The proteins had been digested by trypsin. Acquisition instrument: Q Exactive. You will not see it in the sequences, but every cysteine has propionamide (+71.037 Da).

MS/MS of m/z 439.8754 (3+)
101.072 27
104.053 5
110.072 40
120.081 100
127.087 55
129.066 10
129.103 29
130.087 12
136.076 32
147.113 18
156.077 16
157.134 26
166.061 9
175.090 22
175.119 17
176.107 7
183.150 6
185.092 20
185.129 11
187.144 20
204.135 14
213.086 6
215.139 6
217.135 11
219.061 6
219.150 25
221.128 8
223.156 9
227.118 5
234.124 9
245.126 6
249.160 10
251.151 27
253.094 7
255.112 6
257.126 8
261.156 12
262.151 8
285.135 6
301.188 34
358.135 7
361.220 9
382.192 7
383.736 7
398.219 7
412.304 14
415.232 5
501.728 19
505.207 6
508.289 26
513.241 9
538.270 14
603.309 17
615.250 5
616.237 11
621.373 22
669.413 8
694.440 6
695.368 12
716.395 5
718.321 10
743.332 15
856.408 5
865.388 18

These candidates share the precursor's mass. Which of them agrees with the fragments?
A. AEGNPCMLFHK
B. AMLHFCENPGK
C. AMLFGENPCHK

B: AMLHFCENPGK.

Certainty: very high
Matched peaks:
104.053 immonium M
110.072 immonium H
120.081 immonium F
129.103 y1-H2O
130.087 y1-NH3
147.113 y1
175.090 a2
204.135 y2
227.118 b4 2+
301.188 y3
382.192 internal-MLH
398.219 internal-LHF
415.232 y4
501.728 y8 2+
718.321 y6
865.388 y7